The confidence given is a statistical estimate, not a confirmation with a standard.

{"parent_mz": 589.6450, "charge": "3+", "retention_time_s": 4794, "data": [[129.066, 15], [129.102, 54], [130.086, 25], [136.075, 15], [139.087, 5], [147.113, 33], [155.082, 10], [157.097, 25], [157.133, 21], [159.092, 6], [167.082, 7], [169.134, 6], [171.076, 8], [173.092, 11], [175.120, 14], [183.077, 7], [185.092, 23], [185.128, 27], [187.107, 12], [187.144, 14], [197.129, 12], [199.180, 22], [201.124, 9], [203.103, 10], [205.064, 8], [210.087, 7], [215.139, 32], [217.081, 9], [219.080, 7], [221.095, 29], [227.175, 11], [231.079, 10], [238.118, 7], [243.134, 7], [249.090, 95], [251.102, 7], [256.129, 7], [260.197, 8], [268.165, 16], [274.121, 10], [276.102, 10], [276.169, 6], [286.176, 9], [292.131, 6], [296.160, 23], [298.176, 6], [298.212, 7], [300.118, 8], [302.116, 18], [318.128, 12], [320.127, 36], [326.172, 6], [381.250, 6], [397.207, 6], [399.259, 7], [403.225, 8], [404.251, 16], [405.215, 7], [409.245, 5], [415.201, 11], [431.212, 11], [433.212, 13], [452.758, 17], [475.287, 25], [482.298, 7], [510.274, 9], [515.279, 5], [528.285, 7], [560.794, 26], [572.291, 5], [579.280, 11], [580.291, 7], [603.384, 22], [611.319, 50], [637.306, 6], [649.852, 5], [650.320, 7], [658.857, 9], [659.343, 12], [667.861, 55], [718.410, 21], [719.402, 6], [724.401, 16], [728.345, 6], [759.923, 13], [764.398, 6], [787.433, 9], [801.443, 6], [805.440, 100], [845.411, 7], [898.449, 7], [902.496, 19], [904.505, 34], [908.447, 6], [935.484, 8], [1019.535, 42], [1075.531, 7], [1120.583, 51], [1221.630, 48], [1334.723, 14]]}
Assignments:
ion	m/z
y1	147.113
y2	260.197
y4	404.251
y5	475.287
y6	603.384
y7	718.410
y8	805.440
y8²⁺	403.225
y9	904.505
y9²⁺	452.758
y10	1019.535
y10²⁺	510.274
y11	1120.583
y11²⁺	560.794
y12	1221.630
y12²⁺	611.319
y13	1334.723
y13²⁺	667.861
y14²⁺	724.401
y15²⁺	759.923
b2	249.090
b3	320.127
b4	433.212
y1-H2O	129.102
y1-NH3	130.086
y8-H2O	787.433
y13-H2O²⁺	658.857
y13-NH3²⁺	659.343
y16-H2O²⁺	801.443
b2-CH4SO	185.092
b2-H2O	231.079
b3-CH4SO	256.129
b3-H2O	302.116
b4-H2O	415.201
b5-CH4SO	482.298
b5-H2O	528.285
b8-H2O	845.411
a2	221.095
a3	292.131
a4	405.215
int. AG	129.066
int. TA-H2O	155.082
int. AI-CO	157.133
int. TA	173.092
int. AI	185.128
int. VS	187.107
int. LT-CO	187.144
int. LT-H2O	197.129
int. IL-CO	199.180
int. SL	201.124
int. TT	203.103
int. LT	215.139
int. TD	217.081
int. IL	227.175
int. TAI-H2O	268.165
int. TAI	286.176
int. AIL	298.212
int. TTD-H2O	300.118
int. TTD	318.128
int. TAIL	399.259
int. LTTD	431.212
First choice: M[Oxidation]TAILTTDVSDKAGSLK, probability 99%
Molecular formula: C74H131N19O28S | Monoisotopic mass: 1765.9132 Da | Error: +0.0 ppm | Backbone bonds with an ion: 14 of 16 | Protein: Ankyrin-2 (Ank2, Q8C8R3) | Protein's organism: Mus musculus | Stretches of unproven order: M1-T2, G14-S15

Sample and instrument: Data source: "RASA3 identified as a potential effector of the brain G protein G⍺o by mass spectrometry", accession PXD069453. Sample from Mus musculus. The sample: material: whole brain lysate immunoprecipitate; treatment: control IgG IP; extract: gel plug in-gel tryptic digest. For digestion, trypsin was used. Fragmentation was carried out by HCD, with Q Exactive Plus as the instrument.